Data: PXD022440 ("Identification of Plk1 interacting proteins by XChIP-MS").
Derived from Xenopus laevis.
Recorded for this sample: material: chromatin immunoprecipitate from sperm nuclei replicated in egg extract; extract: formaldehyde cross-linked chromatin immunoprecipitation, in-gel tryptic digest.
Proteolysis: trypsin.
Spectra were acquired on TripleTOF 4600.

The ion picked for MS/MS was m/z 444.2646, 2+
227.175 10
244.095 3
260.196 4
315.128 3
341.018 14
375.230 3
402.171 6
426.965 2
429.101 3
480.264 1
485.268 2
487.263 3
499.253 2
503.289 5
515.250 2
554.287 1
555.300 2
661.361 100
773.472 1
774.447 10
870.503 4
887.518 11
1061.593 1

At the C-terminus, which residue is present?
Lysine, symbol K.

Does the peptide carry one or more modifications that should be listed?
Modifications to report: none.

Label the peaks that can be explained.
y3	375.23
y4	503.29
y6	661.36
y7	774.45
b2	227.18
int(QD)	244.10

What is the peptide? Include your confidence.
LISAQDIK - confident, 99%